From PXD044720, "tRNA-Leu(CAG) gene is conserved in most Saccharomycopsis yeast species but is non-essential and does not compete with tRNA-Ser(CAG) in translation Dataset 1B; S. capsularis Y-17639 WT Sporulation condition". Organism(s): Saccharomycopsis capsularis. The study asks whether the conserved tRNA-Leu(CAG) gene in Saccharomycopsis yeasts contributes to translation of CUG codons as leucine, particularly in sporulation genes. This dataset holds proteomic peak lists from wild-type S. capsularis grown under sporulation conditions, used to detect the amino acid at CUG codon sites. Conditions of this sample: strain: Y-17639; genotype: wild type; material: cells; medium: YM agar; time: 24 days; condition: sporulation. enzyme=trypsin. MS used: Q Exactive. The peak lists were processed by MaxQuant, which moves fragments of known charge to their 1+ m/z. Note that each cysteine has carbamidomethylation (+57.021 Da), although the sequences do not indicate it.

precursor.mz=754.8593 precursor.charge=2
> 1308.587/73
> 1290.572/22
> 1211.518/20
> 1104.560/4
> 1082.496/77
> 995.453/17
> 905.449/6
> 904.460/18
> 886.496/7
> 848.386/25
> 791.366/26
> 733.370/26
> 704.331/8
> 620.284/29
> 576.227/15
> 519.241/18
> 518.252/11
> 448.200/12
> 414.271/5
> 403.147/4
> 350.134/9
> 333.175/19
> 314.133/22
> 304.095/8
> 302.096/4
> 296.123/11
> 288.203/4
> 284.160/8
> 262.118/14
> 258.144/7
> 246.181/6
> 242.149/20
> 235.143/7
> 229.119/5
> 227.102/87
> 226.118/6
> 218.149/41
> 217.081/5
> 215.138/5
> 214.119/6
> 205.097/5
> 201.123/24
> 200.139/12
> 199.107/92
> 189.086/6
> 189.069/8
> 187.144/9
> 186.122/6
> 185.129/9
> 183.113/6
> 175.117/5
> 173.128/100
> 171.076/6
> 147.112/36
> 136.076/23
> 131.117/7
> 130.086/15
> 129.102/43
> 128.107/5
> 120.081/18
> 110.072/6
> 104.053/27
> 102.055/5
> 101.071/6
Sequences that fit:
  SLPESFDLTADDAK 99%
Modified residues: none
Theoretical neutral mass: 1507.7042 Da
Intensity explained: 76%
Measured neutral mass: 1507.704 Da
Residues whose order the peaks leave open: S1-L2
Peak labels:
102.06 imm E
120.08 imm F
129.10 y1-18
130.09 y1-17
147.11 y1
173.13 a2
183.11 b2-18
187.14 int LT-28
189.09 int ES-28
199.11 int PE-28
200.14 y2-18
201.12 b2
215.14 int LT
217.08 int ES
218.15 y2
227.10 int PE
229.12 int DL
296.12 int PES-18
302.10 int ADD
314.13 int PES
333.18 y3
350.13 int SFD
403.15 int TADD
448.20 y4
519.24 y5
576.23 int PESFD
620.28 y6
733.37 y7
848.39 y8
995.45 y9
1082.50 y10
1211.52 y11
1290.57 y12-18
1308.59 y12